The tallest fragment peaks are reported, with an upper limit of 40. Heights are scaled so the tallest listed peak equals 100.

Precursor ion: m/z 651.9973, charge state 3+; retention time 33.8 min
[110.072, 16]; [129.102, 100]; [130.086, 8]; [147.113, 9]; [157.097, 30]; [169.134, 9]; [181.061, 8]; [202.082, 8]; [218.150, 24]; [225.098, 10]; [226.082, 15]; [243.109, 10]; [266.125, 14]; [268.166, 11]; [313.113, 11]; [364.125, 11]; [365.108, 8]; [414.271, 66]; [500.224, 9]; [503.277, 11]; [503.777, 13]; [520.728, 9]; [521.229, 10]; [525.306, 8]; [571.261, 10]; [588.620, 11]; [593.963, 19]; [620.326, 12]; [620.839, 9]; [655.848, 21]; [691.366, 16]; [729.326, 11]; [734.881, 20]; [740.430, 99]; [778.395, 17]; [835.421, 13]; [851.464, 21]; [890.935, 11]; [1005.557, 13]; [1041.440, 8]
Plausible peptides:
#1 [Carbamyl]-LQNSSAASFHQPTQPVAK: 0.99
Monoisotopic mass: 1952.9704 Da | Matched intensity: 77% | Observed mass: 1952.970 Da | Stretches of unproven order: S8-F9, H10-Q11, P12-Q14, P15-V16
Peaks accounted for:
m/z 110.072: immonium H
m/z 129.102: a1
m/z 130.086: y1-NH3
m/z 147.113: y1
m/z 157.097: b1
m/z 202.082: internal NS
m/z 218.150: y2
m/z 243.109: internal QN
m/z 266.125: internal HQ
m/z 268.166: internal PVA
m/z 414.271: y4
m/z 500.224: internal SFHQ
m/z 503.277: y9++
m/z 503.777: y9++ isotope
m/z 525.306: y5-NH3
m/z 620.326: y11++
m/z 655.848: y12++
m/z 691.366: y13++
m/z 734.881: y14++
m/z 740.430: y7
m/z 778.395: y15++
m/z 835.421: y16++
m/z 851.464: y8-NH3
m/z 890.935: y17-NH3++

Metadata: The sample was prepared from Homo sapiens. Fragmentation | HCD.